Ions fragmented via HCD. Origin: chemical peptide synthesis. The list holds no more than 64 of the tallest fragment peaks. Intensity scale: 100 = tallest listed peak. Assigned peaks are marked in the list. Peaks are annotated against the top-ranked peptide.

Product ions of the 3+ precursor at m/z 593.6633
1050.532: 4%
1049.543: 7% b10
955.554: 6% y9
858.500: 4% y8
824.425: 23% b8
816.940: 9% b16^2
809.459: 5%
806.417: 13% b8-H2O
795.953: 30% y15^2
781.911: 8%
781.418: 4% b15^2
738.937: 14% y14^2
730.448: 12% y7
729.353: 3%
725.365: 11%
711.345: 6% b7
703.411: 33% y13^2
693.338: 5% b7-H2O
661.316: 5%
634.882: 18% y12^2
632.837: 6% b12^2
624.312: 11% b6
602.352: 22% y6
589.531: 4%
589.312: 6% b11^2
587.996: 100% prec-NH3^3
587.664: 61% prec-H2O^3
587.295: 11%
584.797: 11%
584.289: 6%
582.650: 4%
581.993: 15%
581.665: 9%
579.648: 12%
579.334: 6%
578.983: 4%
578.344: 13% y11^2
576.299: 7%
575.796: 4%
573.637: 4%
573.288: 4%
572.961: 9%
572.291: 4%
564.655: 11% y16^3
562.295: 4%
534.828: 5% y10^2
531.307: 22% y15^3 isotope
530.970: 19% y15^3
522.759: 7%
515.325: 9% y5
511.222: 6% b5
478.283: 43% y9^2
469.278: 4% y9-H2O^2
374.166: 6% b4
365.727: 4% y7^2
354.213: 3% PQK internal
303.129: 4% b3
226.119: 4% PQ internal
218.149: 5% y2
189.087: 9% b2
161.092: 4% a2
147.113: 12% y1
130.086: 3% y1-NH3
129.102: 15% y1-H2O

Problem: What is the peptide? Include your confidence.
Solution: STNAHLSLPQKSPSLAK
Assignment confidence: very strong